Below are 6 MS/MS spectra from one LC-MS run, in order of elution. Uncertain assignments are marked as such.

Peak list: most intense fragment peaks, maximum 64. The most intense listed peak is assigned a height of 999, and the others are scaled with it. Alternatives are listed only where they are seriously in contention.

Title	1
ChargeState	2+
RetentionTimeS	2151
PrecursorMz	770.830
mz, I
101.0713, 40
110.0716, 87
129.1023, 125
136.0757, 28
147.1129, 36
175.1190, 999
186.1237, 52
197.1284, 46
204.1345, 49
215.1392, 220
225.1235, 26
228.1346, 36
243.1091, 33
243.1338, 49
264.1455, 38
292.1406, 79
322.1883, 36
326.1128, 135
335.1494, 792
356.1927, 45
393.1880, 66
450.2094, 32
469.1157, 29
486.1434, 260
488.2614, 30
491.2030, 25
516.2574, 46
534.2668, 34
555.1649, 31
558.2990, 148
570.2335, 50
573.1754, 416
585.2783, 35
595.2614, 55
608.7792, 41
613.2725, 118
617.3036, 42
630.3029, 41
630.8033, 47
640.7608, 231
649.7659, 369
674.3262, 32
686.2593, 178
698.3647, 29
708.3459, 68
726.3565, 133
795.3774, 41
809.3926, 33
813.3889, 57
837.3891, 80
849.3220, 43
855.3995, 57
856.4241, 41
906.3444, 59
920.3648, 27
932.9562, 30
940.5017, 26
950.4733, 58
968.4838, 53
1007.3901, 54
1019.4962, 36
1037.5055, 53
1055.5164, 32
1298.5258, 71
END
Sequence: ELPGHTGYLSC(triox)C(cam)R
Confidence: 0.90
Formula: C62H97N19O23S2
Matched intensity: 74%
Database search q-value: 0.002
Peaks accounted for: 110.07 H immonium; 136.08 Y immonium; 175.12 y1; 215.14 a2; 225.12 b2-H2O; 243.13 b2; 292.14 internal-PGH; 335.15 y2; 393.19 internal-PGHT; 450.21 internal-PGHTG; 469.12 y3-NH3; 486.14 y3; 516.26 b5-H2O; 534.27 b5; 555.16 y4-H2O; 573.18 y4; 613.27 internal-PGHTGY; 617.30 b6-H2O; 640.76 y11-H2O^2+; 649.77 y11^2+; 674.33 b7-H2O; 686.26 y5; 837.39 b8-H2O; 849.32 y6; 855.40 b8; 906.34 y7; 950.47 b9-H2O; 968.48 b9; 1007.39 y8; 1037.51 b10-H2O; 1055.52 b10; 1298.53 y11

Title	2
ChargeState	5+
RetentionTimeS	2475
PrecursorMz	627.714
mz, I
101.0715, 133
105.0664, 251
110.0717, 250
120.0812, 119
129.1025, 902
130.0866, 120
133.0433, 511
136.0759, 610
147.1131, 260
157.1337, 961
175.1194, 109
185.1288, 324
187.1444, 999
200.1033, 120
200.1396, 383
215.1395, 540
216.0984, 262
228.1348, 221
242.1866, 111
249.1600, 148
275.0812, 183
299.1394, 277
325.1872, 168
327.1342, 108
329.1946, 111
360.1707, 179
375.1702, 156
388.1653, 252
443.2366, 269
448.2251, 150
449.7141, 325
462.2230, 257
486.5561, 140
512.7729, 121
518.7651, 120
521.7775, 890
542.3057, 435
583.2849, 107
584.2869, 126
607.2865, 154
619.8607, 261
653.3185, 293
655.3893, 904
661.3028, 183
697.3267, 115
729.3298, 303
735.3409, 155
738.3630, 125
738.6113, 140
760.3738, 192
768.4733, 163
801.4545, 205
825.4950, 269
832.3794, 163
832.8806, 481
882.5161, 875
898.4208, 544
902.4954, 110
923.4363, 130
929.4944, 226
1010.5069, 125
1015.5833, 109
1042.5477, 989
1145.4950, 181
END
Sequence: ALSDHHVYLEGTLLKPN(deam)M(ox)VTPGHAC(cam)TQK
Confidence: 0.75
Could also be: ALSDHHVYLEGTLLKP(ox)N(deam)MVTPGHAC(cam)TQK 0.05; something unlisted 0.20
Localization is not certain.
Peaks accounted for (first sequence): 101.07 Q immonium; 110.07 H immonium; 129.10 y1-H2O; 130.09 y1-NH3; 133.04 C(cam) immonium; 136.08 Y immonium; 147.11 y1; 157.13 a2; 185.13 b2; 449.71 y8^2+; 462.22 b8^2+; 486.56 y13^3+; 518.77 b9^2+; 583.28 b10^2+; 607.29 y5; 653.32 b12-H2O^2+; 661.30 b6; 697.33 y13-CH4SO^2+; 729.33 y13^2+; 760.37 b7; 898.42 y8; 923.44 b8

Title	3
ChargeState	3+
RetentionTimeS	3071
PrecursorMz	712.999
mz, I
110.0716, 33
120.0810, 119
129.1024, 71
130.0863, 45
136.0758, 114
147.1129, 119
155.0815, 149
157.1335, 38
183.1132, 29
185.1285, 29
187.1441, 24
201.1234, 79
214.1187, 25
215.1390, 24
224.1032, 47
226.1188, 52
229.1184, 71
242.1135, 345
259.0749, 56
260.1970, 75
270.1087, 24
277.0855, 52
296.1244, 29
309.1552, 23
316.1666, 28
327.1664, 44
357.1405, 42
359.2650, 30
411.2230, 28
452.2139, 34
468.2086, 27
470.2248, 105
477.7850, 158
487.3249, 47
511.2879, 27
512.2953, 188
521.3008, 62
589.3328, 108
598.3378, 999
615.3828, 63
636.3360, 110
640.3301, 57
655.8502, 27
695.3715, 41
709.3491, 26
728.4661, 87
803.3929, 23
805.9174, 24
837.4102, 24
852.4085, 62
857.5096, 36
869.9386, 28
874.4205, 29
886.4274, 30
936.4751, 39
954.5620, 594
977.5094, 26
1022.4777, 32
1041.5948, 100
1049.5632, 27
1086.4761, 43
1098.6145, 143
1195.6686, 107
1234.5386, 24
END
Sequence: PQTALEYTFSM(ox)SEPQTYK
Confidence: 0.99
Formula: C95H141N21O33S
Matched intensity: 19%
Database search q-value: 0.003
Protein: Sodium/potassium-transporting ATPase subunit beta-3 (Atp1b3, P97370)
Position in protein: 87-104
Peaks accounted for: 120.08 F immonium; 129.10 y1-H2O; 130.09 y1-NH3; 136.08 Y immonium; 147.11 y1; 226.12 b2; 309.16 b3-H2O; 327.17 b3; 411.22 y3; 511.29 b5; 636.34 y5; 640.33 b6; 803.39 b7; 852.41 y7; 886.43 b8-H2O; 1022.48 y9-CH4SO; 1086.48 y9

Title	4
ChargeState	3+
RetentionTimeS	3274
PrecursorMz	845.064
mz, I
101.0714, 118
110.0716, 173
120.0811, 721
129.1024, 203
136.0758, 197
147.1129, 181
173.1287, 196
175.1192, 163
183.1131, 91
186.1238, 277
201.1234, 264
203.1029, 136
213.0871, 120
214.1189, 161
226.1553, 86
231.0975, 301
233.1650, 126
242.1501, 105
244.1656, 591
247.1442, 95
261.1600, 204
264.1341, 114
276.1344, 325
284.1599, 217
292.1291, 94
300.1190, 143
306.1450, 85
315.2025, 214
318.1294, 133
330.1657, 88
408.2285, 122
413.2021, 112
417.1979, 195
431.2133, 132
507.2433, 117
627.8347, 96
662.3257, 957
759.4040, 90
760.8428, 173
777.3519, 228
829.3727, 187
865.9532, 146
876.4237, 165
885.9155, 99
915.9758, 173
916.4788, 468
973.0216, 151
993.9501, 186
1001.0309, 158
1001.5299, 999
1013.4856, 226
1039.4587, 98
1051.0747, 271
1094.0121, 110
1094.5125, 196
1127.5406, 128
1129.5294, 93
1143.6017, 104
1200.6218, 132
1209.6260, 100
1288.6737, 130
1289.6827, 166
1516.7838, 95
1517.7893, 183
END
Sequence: GAFASLSELHC(triox)DKLHVDPENFR
Confidence: 0.85
Could also be: something unlisted 0.15
Formula: C109H165N31O37S
Matched intensity: 32%
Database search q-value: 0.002
Peaks accounted for: 101.07 a2; 110.07 H immonium; 120.08 F immonium; 175.12 y1; 276.13 b3; 306.15 internal-FAS; 330.17 internal-LSE; 417.20 internal-SLSE; 507.24 y8^2+; 627.83 y10^2+; 662.33 y5; 777.35 y6; 876.42 y7; 885.92 y14^2+; 993.95 y16^2+; 1094.01 y18^2+; 1094.51 y18^2+ isotope; 1129.53 y19^2+

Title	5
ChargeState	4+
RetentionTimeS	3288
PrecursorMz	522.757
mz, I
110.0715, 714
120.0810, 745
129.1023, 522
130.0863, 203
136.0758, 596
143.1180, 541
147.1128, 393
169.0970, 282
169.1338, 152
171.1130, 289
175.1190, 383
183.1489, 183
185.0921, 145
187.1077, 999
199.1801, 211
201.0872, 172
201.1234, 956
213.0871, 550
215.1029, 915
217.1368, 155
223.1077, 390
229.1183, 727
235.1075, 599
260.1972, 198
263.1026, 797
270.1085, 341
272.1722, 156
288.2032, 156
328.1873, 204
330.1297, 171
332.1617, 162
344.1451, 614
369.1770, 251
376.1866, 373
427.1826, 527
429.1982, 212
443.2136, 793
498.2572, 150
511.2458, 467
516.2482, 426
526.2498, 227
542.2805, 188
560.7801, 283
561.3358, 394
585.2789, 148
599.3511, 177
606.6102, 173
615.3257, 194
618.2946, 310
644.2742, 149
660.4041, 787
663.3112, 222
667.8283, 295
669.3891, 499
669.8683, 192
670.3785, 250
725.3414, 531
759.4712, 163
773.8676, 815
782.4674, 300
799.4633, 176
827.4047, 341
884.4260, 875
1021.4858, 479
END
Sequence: VDIDVPDVDVHGPDW(diox)HLK
Confidence: 0.85
Could also be: something unlisted 0.15
Formula: C93H138N24O31
Matched intensity: 50%
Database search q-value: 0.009
Protein: AHNAK nucleoprotein (Ahnak, E9Q616)
Peaks accounted for: 110.07 H immonium; 129.10 y1-H2O; 130.09 y1-NH3; 147.11 y1; 187.11 a2; 215.10 b2; 260.20 y2; 270.11 internal-GPD; 328.19 b3; 330.13 internal-DVD; 344.15 internal-DID; 427.18 internal-DVPD; 429.20 internal-DVDV; 443.21 b4; 511.25 y8^2+; 516.25 y13^3+; 526.25 internal-PDVDV; 542.28 b5; 560.78 y9^2+; 615.33 y4; 618.29 y10^2+; 663.31 internal-PDVDVH; 667.83 y11^2+; 725.34 y12^2+; 773.87 y13^2+; 827.40 y6; 884.43 y7; 1021.49 y8

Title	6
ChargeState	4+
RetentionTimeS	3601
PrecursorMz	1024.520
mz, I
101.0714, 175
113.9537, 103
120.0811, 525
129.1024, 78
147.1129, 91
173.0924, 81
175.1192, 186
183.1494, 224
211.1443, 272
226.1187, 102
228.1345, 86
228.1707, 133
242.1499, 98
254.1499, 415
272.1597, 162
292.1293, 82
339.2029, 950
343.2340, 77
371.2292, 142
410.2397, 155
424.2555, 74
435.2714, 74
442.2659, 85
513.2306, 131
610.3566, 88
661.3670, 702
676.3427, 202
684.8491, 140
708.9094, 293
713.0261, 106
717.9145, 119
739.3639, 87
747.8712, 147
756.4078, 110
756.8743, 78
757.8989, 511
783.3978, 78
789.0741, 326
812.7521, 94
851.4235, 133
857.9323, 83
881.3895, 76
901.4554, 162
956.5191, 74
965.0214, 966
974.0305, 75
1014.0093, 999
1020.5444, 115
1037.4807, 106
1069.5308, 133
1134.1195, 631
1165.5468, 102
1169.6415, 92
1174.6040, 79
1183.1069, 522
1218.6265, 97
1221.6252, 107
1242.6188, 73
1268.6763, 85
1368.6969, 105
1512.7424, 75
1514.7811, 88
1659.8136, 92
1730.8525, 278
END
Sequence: ATVVASVVHQDNFSGFAPLQPQSAEPPPRPKT(ph)PEIFR
Confidence: 0.75
Could also be: something unlisted 0.25
Peaks accounted for: 101.07 Q immonium; 120.08 F immonium; 173.09 b2; 175.12 y1; 183.15 internal-PL-CO; 211.14 internal-PL; 226.12 internal-QP; 242.15 internal-LQ; 254.15 b3-H2O; 272.16 b3; 292.13 internal-FSG; 339.20 internal-PLQ; 343.23 a4; 371.23 b4; 410.24 internal-APLQ; 424.26 b5-H2O; 435.27 y3; 442.27 b5; 513.23 internal-PQSAE; 610.36 b7-H2O; 661.37 y5; 676.34 y17^3+; 684.85 b13^2+; 708.91 y12-H3PO4^2+; 747.87 b15-H2O^2+; 756.87 b15^2+; 757.90 y12^2+; 789.07 y20^3+; 812.75 y21^3+; 857.93 y14^2+; 901.46 y15^2+; 965.02 y17-H3PO4^2+; 1014.01 y17^2+; 1069.53 y18-NH3^2+; 1134.12 y20-H3PO4^2+; 1169.64 y21-H3PO4^2+; 1174.60 y20-NH3^2+; 1183.11 y20^2+; 1218.63 y21^2+; 1221.63 b12; 1368.70 b13; 1512.74 b15; 1514.78 y12; 1659.81 b16; 1730.85 b17

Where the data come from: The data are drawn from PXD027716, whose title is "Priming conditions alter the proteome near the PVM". Origin (species): Mus musculus. The study maps proteins near the Toxoplasma gondii parasitophorous vacuole membrane in infected mouse bone marrow-derived dendritic cells primed in different ways (unprimed, Pam3CSK4, IFN gamma, IFN gamma plus Pam3CSK4). Vacuole membrane regions or GBP2-positive vacuole regions were photo-biotinylated by AutoSTOMP, enriched and identified by label-free proteomics. Only one run is deposited here. Recorded for this sample: strain: T. gondii ME49 expressing GFP and luciferase; material: bone marrow-derived dendritic cells; treatment: Toxoplasma gondii infection; time: 2 h post-infection. Cleavage enzyme: trypsin. Fragment spectra were generated by HCD and measured on Q Exactive HF.